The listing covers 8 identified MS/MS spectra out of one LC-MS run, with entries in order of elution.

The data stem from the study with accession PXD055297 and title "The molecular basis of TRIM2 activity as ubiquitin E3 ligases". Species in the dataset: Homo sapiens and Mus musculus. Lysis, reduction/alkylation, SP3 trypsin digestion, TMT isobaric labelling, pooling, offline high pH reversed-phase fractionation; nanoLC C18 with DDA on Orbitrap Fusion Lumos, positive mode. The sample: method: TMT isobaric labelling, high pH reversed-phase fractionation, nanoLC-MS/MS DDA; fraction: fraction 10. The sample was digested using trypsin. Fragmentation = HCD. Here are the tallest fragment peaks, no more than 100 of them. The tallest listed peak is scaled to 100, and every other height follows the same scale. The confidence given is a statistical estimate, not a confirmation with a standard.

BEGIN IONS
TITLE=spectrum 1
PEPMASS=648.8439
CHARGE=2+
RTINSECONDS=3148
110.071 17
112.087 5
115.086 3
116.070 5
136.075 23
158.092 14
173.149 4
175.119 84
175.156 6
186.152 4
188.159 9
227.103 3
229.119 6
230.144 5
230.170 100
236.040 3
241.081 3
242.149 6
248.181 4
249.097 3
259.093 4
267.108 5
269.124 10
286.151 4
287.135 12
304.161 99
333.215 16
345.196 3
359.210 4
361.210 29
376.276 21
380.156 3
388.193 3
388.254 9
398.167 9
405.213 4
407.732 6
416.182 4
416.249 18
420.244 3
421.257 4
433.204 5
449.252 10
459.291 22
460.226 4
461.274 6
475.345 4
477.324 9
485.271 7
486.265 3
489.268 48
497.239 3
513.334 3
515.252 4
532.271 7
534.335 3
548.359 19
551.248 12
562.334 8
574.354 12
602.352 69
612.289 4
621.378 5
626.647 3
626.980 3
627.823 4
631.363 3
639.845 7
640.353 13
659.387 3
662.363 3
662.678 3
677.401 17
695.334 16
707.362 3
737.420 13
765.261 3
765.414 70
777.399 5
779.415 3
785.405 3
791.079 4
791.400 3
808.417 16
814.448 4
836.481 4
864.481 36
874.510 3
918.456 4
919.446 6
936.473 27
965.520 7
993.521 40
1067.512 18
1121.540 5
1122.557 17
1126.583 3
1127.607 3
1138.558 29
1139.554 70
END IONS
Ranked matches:
* (tmt)-MQLYVEER (99%)
Mods: a TMT 6/10/11-plex tag on the N-terminus
Calculated mass: 1295.6747 Da
Order taken from the database: none
Ions assigned: 112.087 immonium R-NH3, 136.075 immonium Y, 158.092 y1-NH3+, 175.119 y1+, 229.119 int VE, 230.170 whole tag, 241.081 int EE-H2O, 242.149 int QL, 259.093 int EE, 286.151 y2-H2O+, 287.135 y2-NH3+, 304.161 y2+, 333.215 a1+, 361.210 b1+, 405.213 int QLY, 433.204 y3+, 460.226 y7-NH3++, 461.274 a2+, 489.268 b2+, 532.271 y4+, 574.354 a3+, 602.352 b3+, 695.334 y5+, 737.420 a4+, 765.414 b4+, 808.417 y6+, 864.481 b5+, 919.446 y7-NH3+, 936.473 y7+, 993.521 b6+, 1122.557 b7+

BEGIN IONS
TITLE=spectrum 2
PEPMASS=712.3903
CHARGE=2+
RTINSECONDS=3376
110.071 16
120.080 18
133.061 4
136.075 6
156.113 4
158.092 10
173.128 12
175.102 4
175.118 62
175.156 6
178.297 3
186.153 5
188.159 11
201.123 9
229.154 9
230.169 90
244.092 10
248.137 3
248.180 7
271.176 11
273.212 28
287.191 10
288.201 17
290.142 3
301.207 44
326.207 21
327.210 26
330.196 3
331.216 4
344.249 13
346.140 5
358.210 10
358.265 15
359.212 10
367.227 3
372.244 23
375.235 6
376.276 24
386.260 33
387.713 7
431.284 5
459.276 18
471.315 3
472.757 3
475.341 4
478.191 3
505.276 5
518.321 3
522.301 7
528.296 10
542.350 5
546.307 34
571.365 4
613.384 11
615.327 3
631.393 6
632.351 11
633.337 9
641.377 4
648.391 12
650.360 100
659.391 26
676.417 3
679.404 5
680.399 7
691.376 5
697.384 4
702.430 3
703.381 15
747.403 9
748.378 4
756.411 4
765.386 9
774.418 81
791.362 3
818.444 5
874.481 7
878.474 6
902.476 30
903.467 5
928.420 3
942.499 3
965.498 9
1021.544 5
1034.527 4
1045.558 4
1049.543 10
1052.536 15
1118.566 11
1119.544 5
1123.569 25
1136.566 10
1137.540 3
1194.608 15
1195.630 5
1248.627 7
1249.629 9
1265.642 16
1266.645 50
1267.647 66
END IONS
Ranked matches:
* (tmt)-AASSIDQFSIR (99%)
Mods: a TMT 6/10/11-plex tag on the N-terminus
Calculated mass: 1422.7670 Da
Order taken from the database: none
Ions assigned: 120.080 immonium F, 158.092 y1-NH3+, 173.128 int SI-CO, 175.118 y1+, 201.123 int SI, 230.169 whole tag, 244.092 int DQ, 271.176 y2-NH3+, 273.212 a1+, 288.201 y2+, 301.207 b1+, 344.249 a2+, 358.210 y3-NH3+, 372.244 b2+, 375.235 y3+, 431.284 a3+, 459.276 b3+, 478.191 int DQFS, 505.276 y4-NH3+, 522.301 y4+, 528.296 b4-H2O+, 546.307 b4+, 631.393 a5+, 632.351 y5-H2O+, 633.337 y5-NH3+, 641.377 b5-H2O+, 650.360 y5+, 659.391 b5+, 703.381 parent-H2O++, 756.411 b6-H2O+, 765.386 y6+, 774.418 b6+, 874.481 a7+, 878.474 y7+, 902.476 b7+, 965.498 y8+, 1021.544 a8+, 1034.527 y9-H2O+, 1049.543 b8+, 1052.536 y9+, 1118.566 b9-H2O+, 1119.544 b9-NH3+, 1123.569 y10+, 1136.566 b9+

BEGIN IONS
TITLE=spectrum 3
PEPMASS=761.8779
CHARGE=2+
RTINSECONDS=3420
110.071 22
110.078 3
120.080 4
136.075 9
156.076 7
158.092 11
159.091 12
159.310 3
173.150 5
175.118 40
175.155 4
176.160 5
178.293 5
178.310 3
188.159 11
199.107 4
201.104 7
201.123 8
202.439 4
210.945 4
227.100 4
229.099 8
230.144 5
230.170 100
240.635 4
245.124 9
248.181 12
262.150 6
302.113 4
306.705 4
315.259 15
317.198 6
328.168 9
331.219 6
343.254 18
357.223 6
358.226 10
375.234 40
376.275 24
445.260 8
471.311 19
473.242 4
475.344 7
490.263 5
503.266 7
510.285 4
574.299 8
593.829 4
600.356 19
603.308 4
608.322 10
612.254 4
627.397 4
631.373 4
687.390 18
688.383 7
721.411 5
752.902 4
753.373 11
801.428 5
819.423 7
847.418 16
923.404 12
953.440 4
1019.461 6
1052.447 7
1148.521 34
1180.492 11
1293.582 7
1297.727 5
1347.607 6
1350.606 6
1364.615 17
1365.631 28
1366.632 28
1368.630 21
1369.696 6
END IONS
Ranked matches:
* (tmt)-LQESC(cam)WDLSR (99%)
Mods: a TMT 6/10/11-plex tag on the N-terminus and carbamidomethylation on C5
Calculated mass: 1521.7449 Da
Order taken from the database: none
Ions assigned: 158.092 y1-NH3+, 159.091 immonium W, 175.118 y1+, 230.170 whole tag, 245.124 y2-NH3+, 262.150 y2+, 315.259 a1+, 343.254 b1+, 357.223 y3-H2O+, 375.234 y3+, 471.311 b2+, 473.242 y4-NH3+, 490.263 y4+, 600.356 b3+, 687.390 b4+, 753.373 parent-NH3++, 819.423 a5+, 847.418 b5+, 923.404 y7+, 1052.447 y8+, 1148.521 b7+, 1180.492 y9+

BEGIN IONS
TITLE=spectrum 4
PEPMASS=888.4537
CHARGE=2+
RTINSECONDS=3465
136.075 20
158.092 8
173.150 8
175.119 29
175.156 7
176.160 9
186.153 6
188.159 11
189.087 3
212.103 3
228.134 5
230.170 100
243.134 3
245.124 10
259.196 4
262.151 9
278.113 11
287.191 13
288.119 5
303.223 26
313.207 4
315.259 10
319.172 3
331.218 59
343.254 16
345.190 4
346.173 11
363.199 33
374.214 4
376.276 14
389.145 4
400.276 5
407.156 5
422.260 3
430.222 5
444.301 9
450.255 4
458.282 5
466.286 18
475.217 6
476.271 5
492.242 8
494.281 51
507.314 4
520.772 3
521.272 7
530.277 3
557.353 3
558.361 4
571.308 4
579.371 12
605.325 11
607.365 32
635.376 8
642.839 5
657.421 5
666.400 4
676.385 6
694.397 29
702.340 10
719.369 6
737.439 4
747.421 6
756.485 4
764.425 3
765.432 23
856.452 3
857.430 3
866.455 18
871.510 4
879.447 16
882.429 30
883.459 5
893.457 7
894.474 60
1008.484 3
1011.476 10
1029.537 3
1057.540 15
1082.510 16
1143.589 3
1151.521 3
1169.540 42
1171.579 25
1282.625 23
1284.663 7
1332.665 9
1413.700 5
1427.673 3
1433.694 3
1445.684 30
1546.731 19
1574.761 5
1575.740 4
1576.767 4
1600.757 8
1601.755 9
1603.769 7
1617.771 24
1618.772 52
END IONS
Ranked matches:
* (tmt)-TYLSAEYNLETSR (99%)
Mods: a TMT 6/10/11-plex tag on the N-terminus
Calculated mass: 1774.8940 Da
Order taken from the database: none
Ions assigned: 136.075 immonium Y, 158.092 y1-NH3+, 175.119 y1+, 189.087 int TS, 228.134 int NL, 230.170 whole tag, 243.134 int LE, 245.124 y2-NH3+, 262.151 y2+, 278.113 int YN, 288.119 int SAE, 303.223 a1+, 331.218 b1+, 345.190 y3-H2O+, 346.173 y3-NH3+, 363.199 y3+, 389.145 int EYN-H2O, 407.156 int EYN, 466.286 a2+, 475.217 y4-NH3+, 476.271 b2-H2O+, 492.242 y4+, 494.281 b2+, 579.371 a3+, 605.325 y5+, 607.365 b3+, 666.400 a4+, 676.385 b4-H2O+, 694.397 b4+, 702.340 y6-NH3+, 719.369 y6+, 737.439 a5+, 747.421 b5-H2O+, 765.432 b5+, 879.447 parent-H2O++, 882.429 y7+, 894.474 b6+, 1011.476 y8+, 1029.537 a7+, 1057.540 b7+, 1082.510 y9+, 1143.589 a8+, 1151.521 y10-H2O+, 1169.540 y10+, 1171.579 b8+, 1282.625 y11+, 1284.663 b9+, 1413.700 b10+, 1427.673 y12-H2O+, 1445.684 y12+
Probable co-eluting peptide: (tmt)-ITPNIDEEGAMK(tmt), 2+, precursor 888.48. Ions: 376.276 y1+, 444.301 b2+, 507.314 y2+, 635.376 y4+, 893.457 y6+, 1008.484 y7+, 1332.665 y10+

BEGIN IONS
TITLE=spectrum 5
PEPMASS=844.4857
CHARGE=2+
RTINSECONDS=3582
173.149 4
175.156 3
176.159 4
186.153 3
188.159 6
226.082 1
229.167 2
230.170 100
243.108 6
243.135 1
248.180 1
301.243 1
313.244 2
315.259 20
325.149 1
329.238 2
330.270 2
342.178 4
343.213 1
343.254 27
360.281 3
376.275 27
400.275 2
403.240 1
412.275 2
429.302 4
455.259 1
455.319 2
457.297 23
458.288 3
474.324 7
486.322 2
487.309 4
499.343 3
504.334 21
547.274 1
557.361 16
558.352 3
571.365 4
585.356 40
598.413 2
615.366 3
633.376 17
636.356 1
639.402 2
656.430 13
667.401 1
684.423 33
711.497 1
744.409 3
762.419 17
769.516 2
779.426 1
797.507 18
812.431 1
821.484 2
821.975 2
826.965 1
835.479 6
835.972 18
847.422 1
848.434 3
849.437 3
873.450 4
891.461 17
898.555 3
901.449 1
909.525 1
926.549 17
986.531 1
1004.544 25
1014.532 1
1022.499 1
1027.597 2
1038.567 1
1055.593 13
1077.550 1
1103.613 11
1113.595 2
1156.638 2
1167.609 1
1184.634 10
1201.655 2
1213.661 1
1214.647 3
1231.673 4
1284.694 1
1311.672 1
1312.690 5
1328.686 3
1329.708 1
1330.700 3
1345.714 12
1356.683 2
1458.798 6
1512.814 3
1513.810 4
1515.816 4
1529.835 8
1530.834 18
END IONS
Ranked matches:
* (tmt)-LNQVLEEEQK(tmt) (99%)
Mods: a TMT 6/10/11-plex tag on the N-terminus and a TMT 6/10/11-plex tag on K10
Calculated mass: 1686.9558 Da
Order taken from the database: none
Ions assigned: 230.170 whole tag, 243.108 int NQ, 243.135 int LE, 315.259 a1+, 342.178 int NQV, 343.254 b1+, 376.275 y1+, 429.302 a2+, 455.259 int NQVL, 457.297 b2+, 486.322 y2-H2O+, 487.309 y2-NH3+, 504.334 y2+, 557.361 a3+, 585.356 b3+, 615.366 y3-H2O+, 633.376 y3+, 656.430 a4+, 667.401 b4-NH3+, 684.423 b4+, 744.409 y4-H2O+, 762.419 y4+, 769.516 a5+, 797.507 b5+, 835.479 parent-H2O++, 835.972 parent-NH3++, 873.450 y5-H2O+, 891.461 y5+, 898.555 a6+, 909.525 b6-NH3+, 926.549 b6+, 986.531 y6-H2O+, 1004.544 y6+, 1027.597 a7+, 1038.567 b7-NH3+, 1055.593 b7+, 1103.613 y7+, 1156.638 a8+, 1167.609 b8-NH3+, 1184.634 b8+, 1213.661 y8-H2O+, 1214.647 y8-NH3+, 1231.673 y8+, 1284.694 a9+, 1312.690 b9+, 1328.686 y9-NH3+, 1345.714 y9+

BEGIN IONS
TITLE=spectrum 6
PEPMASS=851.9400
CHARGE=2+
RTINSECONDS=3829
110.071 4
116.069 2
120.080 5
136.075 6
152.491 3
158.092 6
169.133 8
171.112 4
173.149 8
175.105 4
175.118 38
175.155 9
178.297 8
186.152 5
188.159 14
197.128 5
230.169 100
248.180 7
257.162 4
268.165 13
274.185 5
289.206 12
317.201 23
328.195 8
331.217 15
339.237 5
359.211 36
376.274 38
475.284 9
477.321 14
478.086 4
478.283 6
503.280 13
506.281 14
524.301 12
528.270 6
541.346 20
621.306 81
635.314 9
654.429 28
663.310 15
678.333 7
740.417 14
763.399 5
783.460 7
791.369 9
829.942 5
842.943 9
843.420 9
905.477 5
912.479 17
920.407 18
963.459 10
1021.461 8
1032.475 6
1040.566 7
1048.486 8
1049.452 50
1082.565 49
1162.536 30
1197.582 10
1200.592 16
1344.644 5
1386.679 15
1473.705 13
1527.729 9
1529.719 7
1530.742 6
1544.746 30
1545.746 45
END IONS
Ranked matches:
* (tmt)-SWC(cam)QEELPVAVR (99%)
Mods: a TMT 6/10/11-plex tag on the N-terminus and carbamidomethylation on C3
Calculated mass: 1701.8711 Da
Order taken from the database: P8-A10
Ions assigned: 158.092 y1-NH3+, 175.118 y1+, 230.169 whole tag, 257.162 y2-NH3+, 268.165 int PVA, 274.185 y2+, 289.206 a1+, 317.201 b1+, 328.195 y3-NH3+, 475.284 a2+, 503.280 b2+, 541.346 y5+, 635.314 a3+, 654.429 y6+, 663.310 b3+, 783.460 y7+, 791.369 b4+, 842.943 parent-H2O++, 843.420 parent-NH3++, 920.407 b5+, 1021.461 a6+, 1040.566 y9+, 1049.452 b6+, 1162.536 b7+, 1200.592 y10+, 1386.679 y11+

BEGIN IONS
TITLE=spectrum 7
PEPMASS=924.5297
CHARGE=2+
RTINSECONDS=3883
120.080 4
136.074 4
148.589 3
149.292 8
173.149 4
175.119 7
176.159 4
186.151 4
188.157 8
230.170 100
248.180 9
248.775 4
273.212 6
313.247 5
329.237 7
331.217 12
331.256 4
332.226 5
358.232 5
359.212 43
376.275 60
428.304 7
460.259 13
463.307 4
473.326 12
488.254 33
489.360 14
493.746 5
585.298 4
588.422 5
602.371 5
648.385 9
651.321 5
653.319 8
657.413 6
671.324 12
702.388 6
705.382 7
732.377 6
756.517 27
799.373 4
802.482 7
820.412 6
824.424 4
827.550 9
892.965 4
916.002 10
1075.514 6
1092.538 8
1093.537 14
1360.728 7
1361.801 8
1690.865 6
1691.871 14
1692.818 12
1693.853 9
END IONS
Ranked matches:
* (tmt)-EEPFSTTAPAVIK(tmt) (99%)
Mods: a TMT 6/10/11-plex tag on the N-terminus and a TMT 6/10/11-plex tag on K13
Calculated mass: 1847.0446 Da
Order taken from the database: S5-T7, P9-A10
Ions assigned: 120.080 immonium F, 230.170 whole tag, 331.217 a1+, 359.212 b1+, 376.275 y1+, 460.259 a2+, 488.254 b2+, 489.360 y2+, 585.298 b3+, 588.422 y3+, 732.377 b4+, 756.517 y5+, 827.550 y6+, 916.002 parent-NH3++, 1092.538 b8+

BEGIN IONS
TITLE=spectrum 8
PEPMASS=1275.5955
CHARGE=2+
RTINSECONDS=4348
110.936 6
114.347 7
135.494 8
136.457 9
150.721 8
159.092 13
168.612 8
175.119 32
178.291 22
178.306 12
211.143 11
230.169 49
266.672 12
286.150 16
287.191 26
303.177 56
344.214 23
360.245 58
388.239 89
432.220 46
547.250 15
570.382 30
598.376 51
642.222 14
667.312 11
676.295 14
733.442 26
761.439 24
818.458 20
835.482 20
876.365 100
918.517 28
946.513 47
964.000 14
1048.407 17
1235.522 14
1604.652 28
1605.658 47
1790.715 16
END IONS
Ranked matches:
* (tmt)-GTPLYGQPSWWGDAEEDEQR (99%)
Mods: a TMT 6/10/11-plex tag on the N-terminus
Calculated mass: 2549.1662 Da
Order taken from the database: P3-L4, P8-W11, G12-D13, A14-E15
Ions assigned: 159.092 immonium W, 175.119 y1+, 211.143 int PL, 230.169 whole tag, 286.150 y2-NH3+, 287.191 b1+, 303.177 y2+, 360.245 a2+, 388.239 b2+, 432.220 y3+, 547.250 y4+, 570.382 a4+, 598.376 b4+, 676.295 y5+, 733.442 a5+, 761.439 b5+, 818.458 b6+, 876.365 y7+, 918.517 a7+, 946.513 b7+, 1048.407 y9+, 1604.652 y13+, 1605.658 y13+ iso1